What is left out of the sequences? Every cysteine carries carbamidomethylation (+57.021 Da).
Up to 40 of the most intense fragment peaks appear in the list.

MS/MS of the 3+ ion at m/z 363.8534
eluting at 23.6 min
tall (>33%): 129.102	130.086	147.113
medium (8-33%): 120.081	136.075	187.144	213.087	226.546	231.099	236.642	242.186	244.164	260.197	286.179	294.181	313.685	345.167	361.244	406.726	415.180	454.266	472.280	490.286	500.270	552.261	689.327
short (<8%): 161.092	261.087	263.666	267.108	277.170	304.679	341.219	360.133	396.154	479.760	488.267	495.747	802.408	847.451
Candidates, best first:
#1 VSTIHEEFK, probability 90%
Mods: none
Mass error: -10.9 ppm
Matched intensity: 46%
Bonds covered: 6 of 8
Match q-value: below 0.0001
Protein's organism: Fervidobacterium pennivorans
Measured neutral mass: 1088.538 Da
Fragment matches: {"y1-18": 129.102, "y1": 147.113, "y1-17": 130.086, "y5": 689.327, "y5^2+": 345.167, "y2": 294.181, "imm F": 120.081, "y4": 552.261, "y6": 802.408, "int HEE": 396.154, "y8^2+": 495.747}

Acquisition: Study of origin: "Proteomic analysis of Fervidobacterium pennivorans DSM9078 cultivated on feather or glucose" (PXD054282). The sample is from Fervidobacterium pennivorans DSM 9078. The sample: strain: DSM 9078; genome: CP003260. Proteolysis: trypsin. The spectra were recorded on Orbitrap Exploris 480.